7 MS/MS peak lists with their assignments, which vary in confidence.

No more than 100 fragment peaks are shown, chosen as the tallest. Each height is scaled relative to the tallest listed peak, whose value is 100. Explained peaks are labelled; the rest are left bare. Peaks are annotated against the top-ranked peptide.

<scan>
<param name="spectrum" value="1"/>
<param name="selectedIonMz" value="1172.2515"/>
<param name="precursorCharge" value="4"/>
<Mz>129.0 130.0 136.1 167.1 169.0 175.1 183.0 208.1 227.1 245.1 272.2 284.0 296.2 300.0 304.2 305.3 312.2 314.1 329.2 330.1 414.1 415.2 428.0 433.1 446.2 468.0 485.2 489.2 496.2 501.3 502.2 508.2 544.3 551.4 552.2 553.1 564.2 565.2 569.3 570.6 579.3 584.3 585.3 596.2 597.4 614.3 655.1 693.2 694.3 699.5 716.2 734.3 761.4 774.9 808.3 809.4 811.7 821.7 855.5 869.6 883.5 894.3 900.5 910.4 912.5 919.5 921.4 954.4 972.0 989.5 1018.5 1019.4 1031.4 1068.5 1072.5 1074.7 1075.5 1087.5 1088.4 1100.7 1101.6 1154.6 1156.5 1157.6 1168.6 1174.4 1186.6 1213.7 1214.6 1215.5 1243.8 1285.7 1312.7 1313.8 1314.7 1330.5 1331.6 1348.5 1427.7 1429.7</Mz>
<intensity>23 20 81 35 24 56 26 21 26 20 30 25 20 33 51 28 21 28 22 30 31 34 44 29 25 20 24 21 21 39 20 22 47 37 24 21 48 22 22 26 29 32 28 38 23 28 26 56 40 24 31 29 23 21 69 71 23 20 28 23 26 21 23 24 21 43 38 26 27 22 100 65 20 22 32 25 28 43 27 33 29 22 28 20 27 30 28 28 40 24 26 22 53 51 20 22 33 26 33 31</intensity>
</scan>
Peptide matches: no confident match

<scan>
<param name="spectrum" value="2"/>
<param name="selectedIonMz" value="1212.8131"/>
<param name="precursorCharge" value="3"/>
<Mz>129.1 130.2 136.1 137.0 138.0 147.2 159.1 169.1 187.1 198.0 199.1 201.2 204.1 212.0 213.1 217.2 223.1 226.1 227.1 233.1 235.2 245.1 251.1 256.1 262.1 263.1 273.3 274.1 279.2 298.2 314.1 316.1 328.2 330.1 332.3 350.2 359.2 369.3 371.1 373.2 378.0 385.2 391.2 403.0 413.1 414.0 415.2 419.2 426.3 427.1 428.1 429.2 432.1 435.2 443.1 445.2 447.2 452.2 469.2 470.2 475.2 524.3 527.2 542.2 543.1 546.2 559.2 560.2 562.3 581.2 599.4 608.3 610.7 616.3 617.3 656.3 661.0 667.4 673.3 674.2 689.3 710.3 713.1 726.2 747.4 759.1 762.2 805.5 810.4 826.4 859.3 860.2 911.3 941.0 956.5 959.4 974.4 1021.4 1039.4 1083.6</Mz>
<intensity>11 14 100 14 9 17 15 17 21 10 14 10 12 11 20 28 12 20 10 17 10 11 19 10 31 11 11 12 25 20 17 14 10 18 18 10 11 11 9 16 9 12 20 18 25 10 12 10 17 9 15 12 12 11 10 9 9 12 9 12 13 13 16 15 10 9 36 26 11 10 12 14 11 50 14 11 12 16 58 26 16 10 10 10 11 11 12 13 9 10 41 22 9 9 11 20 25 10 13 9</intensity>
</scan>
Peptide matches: no confident match

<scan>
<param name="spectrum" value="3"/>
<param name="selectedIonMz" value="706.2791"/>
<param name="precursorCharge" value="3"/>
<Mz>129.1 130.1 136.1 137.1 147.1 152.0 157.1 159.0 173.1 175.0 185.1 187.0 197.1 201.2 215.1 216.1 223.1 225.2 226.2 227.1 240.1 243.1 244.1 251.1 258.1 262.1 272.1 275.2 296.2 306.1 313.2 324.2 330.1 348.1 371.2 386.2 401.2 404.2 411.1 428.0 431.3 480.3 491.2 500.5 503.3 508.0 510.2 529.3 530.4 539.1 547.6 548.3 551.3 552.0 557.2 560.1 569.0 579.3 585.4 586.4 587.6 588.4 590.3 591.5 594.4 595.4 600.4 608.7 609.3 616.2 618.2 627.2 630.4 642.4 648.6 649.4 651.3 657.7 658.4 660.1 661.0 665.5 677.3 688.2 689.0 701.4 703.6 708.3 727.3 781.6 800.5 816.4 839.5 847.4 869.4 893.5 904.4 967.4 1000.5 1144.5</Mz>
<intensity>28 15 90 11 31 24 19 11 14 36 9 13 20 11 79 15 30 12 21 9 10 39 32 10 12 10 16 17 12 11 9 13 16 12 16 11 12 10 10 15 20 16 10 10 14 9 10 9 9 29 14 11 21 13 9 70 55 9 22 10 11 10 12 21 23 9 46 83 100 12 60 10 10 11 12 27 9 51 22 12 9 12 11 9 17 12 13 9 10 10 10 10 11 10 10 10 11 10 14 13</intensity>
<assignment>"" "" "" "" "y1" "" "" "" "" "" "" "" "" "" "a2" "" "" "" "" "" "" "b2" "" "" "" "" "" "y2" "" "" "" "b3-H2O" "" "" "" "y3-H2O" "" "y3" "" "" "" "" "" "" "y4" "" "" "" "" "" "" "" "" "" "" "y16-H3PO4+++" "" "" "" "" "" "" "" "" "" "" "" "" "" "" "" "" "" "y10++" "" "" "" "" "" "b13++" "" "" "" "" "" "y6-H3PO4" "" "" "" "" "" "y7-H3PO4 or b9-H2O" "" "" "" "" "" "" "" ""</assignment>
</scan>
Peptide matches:
#1 ELVSSSSSGSDS[+79.9663]DS[+79.9663]EVEKK [0.25]
#2 ELVSSSSSGS[+79.9663]DSDS[+79.9663]EVEKK [0.20]
#3 ELVSSSSS[+79.9663]GSDSDS[+79.9663]EVEKK [0.15]
#4 ELVSS[+79.9663]SSSGSDSDS[+79.9663]EVEKK [0.05]
The fragments leave the site open.

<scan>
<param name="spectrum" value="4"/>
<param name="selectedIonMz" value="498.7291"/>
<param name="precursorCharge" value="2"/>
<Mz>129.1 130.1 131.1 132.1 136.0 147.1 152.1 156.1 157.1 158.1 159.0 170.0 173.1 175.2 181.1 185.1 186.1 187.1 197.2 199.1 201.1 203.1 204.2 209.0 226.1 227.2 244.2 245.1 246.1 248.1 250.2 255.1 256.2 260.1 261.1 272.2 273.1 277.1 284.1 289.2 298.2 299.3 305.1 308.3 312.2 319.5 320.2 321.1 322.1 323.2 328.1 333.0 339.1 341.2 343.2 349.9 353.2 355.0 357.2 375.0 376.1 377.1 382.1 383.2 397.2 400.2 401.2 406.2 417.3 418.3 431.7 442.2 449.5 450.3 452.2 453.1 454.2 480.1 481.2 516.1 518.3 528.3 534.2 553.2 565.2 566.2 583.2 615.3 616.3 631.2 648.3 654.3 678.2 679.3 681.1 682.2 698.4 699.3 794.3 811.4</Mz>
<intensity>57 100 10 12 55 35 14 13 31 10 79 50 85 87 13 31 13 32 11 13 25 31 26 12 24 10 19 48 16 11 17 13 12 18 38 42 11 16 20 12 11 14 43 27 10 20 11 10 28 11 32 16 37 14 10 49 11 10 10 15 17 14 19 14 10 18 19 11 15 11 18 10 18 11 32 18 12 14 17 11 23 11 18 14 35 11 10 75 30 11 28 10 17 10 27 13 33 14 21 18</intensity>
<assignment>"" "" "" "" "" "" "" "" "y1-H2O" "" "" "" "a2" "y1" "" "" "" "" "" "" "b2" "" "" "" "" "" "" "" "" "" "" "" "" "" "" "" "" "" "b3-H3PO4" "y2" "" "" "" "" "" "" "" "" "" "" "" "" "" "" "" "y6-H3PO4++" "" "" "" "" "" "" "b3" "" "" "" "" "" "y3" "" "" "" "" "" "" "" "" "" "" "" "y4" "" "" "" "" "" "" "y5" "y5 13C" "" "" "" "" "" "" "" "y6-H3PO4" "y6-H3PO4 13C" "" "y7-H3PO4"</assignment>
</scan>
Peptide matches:
#1 SLT[+79.9663]PTQNR [0.98]
Modifications: phosphorylation on T3
Explained intensity: 23%
Protein match: Tumor necrosis factor receptor superfamily member 21 (Tnfrsf21, Q9EPU5)
Residues: 397-404

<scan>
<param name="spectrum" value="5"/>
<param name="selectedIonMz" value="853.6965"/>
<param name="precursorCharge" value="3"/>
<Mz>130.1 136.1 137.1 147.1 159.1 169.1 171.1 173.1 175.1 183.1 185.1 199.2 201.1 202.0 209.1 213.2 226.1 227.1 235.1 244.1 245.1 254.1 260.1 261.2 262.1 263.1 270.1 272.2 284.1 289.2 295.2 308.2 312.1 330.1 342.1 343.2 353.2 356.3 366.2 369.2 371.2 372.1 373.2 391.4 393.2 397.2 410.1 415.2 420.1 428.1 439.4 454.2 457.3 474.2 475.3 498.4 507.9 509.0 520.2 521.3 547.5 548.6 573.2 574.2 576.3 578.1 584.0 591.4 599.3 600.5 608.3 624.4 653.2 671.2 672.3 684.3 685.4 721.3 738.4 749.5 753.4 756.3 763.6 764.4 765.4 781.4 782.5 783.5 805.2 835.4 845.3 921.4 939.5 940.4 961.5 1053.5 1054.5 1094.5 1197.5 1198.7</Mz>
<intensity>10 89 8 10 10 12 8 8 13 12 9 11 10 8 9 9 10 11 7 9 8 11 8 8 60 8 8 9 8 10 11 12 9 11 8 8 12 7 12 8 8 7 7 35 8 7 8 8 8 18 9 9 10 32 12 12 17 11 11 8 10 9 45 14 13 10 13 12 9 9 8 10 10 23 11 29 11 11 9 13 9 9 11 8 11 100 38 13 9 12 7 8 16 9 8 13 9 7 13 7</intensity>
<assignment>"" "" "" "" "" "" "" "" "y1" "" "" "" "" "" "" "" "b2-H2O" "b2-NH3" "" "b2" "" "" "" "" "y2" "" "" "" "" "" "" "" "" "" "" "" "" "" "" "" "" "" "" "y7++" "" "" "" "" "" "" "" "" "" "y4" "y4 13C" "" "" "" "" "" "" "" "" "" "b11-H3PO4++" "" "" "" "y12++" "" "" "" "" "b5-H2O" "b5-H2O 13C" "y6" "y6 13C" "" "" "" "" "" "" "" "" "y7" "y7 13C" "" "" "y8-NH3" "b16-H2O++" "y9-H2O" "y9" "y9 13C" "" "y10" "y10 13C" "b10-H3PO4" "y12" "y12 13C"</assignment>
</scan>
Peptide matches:
#1 SRS[+79.9663]PT[+79.9663]PPS[+79.9663]AAGLGSNSAPPIPDSR [0.85]
#2 S[+79.9663]RS[+79.9663]PT[+79.9663]PPSAAGLGSNSAPPIPDSR [0.05]
#3 S[+79.9663]RSPT[+79.9663]PPS[+79.9663]AAGLGSNSAPPIPDSR [0.05]
The fragments leave the site open.
Modifications: phosphorylation on S3, phosphorylation on T5 and phosphorylation on S8
Explained intensity: 38%
Protein match: Calcium homeostasis endoplasmic reticulum protein (Cherp, Q8CGZ0)
Residues: 824-847

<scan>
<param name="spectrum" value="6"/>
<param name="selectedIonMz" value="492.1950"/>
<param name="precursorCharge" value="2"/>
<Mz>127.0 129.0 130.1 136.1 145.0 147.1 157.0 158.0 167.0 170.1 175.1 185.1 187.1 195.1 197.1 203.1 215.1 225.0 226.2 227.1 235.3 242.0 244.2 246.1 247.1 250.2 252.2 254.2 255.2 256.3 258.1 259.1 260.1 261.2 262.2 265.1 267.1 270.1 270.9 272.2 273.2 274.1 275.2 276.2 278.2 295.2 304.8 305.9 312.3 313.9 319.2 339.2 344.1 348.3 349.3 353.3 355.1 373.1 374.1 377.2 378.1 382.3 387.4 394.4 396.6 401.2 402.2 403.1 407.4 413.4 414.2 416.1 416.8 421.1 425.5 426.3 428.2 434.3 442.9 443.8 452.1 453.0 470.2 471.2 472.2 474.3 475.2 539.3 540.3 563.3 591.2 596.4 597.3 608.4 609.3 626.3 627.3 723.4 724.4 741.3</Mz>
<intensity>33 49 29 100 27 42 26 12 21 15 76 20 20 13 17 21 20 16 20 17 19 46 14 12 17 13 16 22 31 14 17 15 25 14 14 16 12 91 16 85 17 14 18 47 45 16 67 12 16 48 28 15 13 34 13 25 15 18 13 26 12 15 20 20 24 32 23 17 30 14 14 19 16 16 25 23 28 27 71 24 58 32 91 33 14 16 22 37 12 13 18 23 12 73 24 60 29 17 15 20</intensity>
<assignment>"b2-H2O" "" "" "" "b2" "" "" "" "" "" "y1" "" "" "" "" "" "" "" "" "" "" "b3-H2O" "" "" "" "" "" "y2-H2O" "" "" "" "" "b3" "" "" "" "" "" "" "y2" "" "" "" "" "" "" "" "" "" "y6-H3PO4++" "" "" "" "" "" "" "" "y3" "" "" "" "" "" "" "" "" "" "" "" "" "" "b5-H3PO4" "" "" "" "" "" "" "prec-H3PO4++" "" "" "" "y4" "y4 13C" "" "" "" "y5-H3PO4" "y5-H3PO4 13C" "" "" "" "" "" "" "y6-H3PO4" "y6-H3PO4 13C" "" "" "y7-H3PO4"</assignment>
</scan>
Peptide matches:
#1 GSDSS[+79.9663]PTPR [0.95]
Modifications: phosphorylation on S5
Explained intensity: 28%
Protein match: Syntaphilin (Snph, Q80U23)
Residues: 45-53

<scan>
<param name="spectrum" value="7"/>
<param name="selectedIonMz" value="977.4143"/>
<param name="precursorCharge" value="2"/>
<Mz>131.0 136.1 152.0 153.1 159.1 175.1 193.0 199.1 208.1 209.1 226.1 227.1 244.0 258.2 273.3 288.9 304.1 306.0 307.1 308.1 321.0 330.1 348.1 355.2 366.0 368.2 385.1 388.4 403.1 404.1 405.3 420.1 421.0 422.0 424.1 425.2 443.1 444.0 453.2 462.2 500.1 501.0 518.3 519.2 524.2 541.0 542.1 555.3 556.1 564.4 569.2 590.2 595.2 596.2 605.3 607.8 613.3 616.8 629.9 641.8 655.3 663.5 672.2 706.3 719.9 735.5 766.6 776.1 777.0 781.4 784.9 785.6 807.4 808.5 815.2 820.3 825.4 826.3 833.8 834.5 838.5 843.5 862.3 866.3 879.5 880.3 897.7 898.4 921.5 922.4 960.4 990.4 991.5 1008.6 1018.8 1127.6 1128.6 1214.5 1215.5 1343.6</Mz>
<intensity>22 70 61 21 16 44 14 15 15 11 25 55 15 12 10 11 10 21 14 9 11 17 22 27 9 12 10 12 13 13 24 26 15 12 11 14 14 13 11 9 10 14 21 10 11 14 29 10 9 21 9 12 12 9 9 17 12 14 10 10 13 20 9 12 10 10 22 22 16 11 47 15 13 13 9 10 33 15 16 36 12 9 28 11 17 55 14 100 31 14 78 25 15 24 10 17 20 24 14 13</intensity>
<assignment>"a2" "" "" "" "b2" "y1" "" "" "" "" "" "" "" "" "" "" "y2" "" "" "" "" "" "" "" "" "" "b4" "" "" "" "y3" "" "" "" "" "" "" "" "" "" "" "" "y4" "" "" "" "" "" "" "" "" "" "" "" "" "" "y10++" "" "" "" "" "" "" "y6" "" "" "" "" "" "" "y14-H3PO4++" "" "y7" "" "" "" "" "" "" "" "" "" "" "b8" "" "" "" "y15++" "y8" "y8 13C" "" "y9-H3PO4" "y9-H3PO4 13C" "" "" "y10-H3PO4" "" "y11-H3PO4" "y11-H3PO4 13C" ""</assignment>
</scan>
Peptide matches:
#1 SAEPEQSHS[+79.9663]NTSTLTER [0.90]
#2 SAEPEQS[+79.9663]HSNTSTLTER [0.05]
The fragments leave the site open.
Modifications: phosphorylation on S9
Explained intensity: 25%
Protein match: Ral GTPase-activating protein subunit alpha-1 (Ralgapa1, Q6GYP7)
Residues: 360-376

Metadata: The material is from Mus musculus. Acquisition instrument: Orbitrap Fusion Lumos. Fragment m/z values are accurate only to about 0.5.